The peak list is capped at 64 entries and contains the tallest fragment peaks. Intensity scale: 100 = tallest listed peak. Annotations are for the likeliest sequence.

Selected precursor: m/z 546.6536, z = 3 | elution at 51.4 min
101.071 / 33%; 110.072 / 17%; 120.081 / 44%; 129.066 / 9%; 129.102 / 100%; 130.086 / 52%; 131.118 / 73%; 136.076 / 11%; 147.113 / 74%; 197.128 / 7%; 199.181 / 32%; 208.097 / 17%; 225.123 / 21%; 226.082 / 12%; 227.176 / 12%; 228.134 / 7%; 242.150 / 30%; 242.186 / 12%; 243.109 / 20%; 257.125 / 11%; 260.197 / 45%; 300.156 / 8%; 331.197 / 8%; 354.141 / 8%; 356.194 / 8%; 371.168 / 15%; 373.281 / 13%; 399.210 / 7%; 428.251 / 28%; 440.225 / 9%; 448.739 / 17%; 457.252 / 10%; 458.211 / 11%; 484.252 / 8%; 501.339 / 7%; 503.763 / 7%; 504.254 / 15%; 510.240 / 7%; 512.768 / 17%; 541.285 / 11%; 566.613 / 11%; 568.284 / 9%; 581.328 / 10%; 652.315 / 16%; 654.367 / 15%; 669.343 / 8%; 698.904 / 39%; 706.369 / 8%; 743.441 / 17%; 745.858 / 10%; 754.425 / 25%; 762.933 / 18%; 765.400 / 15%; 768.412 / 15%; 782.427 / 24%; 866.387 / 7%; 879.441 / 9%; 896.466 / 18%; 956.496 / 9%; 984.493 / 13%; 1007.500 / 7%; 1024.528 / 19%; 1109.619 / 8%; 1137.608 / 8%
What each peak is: immonium Q 101.07; y1-H2O 129.10; y1-NH3 130.09; y1 147.11; b2-NH3 225.12; b2 242.15; y2-H2O 242.19; y2 260.20; b3 356.19; QNQ internal 371.17; y3 373.28; NQR internal 399.21; b4 484.25; y4 501.34; y12 2+ 698.90; y6 743.44; y13-NH3 2+ 754.43; y13 2+ 762.93; b7-NH3 765.40; b7 782.43; a10 1109.62; b10 1137.61
Top candidate: LQNQRAALNQQILK
Probability correct: 99%
Formula: C70H124N24O21; Calculated monoisotopic mass: 1636.9373 Da; Mass error: +1.0 ppm; Intensity explained: 49%; Precursor neutral mass: 1636.939 Da; Residues the ladder does not order: R5-A7, N9-Q10

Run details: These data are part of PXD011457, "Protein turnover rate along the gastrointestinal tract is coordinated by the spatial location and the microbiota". Taxonomy: Mus musculus. The peptides come from proteins digested with trypsin. The experiment used HCD for fragmentation.